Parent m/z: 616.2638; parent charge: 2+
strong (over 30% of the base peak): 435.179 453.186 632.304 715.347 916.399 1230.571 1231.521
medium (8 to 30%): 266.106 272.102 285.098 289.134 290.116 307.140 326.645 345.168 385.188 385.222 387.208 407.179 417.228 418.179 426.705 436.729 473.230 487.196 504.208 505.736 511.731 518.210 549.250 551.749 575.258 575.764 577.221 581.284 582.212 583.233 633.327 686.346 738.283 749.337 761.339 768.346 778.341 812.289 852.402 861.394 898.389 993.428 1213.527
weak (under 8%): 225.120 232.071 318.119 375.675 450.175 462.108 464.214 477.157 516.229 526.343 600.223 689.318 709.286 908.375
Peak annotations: {"y5": 632.30, "b3-H2O": 435.18, "p": 1231.52, "b3": 453.19, "y6-CH4SO": 715.35, "y7": 916.40, "y2": 307.14, "b4-H2O": 582.21, "y7-CH4SO": 852.40, "b6-H2O": 778.34, "y3-H2O": 418.18, "y2-NH3": 290.12, "y7-H2O": 898.39, "y2-H2O": 289.13, "y6-H2O": 761.34, "y8^2": 551.75, "b4": 600.22}
Call: EWHM(ox)PVEC(cam)K
Estimated probability: 99%
Formula: C53H78N14O16S2
Precursor mass error: -2.5 ppm

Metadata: Digested with trypsin. Run on timsTOF Pro.